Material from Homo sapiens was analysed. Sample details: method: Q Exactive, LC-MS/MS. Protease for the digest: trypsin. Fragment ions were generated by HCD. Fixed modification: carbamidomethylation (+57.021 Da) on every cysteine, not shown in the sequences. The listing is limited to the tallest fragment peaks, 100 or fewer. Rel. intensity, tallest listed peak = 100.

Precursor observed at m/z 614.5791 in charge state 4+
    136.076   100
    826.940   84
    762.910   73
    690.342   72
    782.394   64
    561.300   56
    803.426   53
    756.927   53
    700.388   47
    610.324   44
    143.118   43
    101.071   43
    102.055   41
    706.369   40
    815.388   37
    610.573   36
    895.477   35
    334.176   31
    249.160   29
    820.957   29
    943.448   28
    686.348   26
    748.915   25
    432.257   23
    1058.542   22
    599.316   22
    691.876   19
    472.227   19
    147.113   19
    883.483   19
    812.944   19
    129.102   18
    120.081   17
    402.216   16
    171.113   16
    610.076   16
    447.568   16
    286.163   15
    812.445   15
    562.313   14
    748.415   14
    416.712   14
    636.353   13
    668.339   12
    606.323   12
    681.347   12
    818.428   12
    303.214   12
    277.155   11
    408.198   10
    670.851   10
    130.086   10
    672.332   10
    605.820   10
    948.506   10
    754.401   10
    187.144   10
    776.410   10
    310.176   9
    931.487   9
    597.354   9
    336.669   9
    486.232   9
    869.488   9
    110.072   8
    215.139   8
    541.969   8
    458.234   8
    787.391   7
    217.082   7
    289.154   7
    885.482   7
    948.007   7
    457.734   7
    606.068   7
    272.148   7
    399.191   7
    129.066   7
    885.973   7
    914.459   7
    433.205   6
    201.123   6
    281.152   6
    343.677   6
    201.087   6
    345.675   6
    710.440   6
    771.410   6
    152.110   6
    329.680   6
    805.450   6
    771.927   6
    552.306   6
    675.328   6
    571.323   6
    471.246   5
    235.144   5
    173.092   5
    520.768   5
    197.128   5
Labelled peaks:
* 147.113 = y1
* 303.214 = y2
* 152.110 = y2²⁺
* 432.257 = y3
* 561.300 = y4
* 281.152 = y4²⁺
* 690.342 = y5
* 345.675 = y5²⁺
* 803.426 = y6
* 402.216 = y6²⁺
* 931.487 = y7
* 636.353 = y10²⁺
* 700.388 = y11²⁺
* 756.927 = y12²⁺
* 820.957 = y13²⁺
* 885.482 = y14²⁺
* 201.087 = b2
* 486.232 = b4
* 599.316 = b5
* 686.348 = b6
* 343.677 = b6²⁺
* 815.388 = b7
* 408.198 = b7²⁺
* 943.448 = b8
* 472.227 = b8²⁺
* 670.851 = b11²⁺
* 447.568 = b11³⁺
* 706.369 = b12²⁺
* 471.246 = b12³⁺
* 762.910 = b13²⁺
* 826.940 = b14²⁺
* 883.483 = b15²⁺
* 948.007 = b16²⁺
* 129.102 = y1-H2O
* 130.086 = y1-NH3
* 272.148 = y4-H2O²⁺
* 672.332 = y5-H2O
* 336.669 = y5-H2O²⁺
* 914.459 = y7-NH3
* 457.734 = y7-NH3²⁺
* 691.876 = y11-NH3²⁺
* 748.415 = y12-NH3²⁺
* 812.445 = y13-NH3²⁺
* 668.339 = b6-H2O
* 399.191 = b7-H2O²⁺
* 754.401 = b13-NH3²⁺
* 818.428 = b14-NH3²⁺
* 173.092 = a2
* 458.234 = a4
* 571.323 = a5
* 787.391 = a7
* 610.076 = parent-H2O⁴⁺
* 610.324 = parent-NH3⁴⁺
* 201.123 = int(LS)
* 217.082 = int(SE)
* 101.071 = immonium Q
* 102.055 = immonium E
* 610.573 = parent-NH3⁴⁺ 13C
* 812.944 = y13-NH3²⁺ 13C
* 948.506 = b16²⁺ 13C
Proposed sequence: AERELSEQIQRALQLEEERK (confidence 0.99)
Modified residues: none | Formula: C102H175N33O37 | Theoretical neutral mass: 2454.2827 Da | Mass error: +1.9 ppm | Matched intensity: 66% | Bond coverage: 17 of 19 | Protein match: Ezrin (EZR, P15311) | Taxon: Homo sapiens | Neutral mass: 2454.287 Da | Order not fixed by the main ion series: A1-E2, R3-E4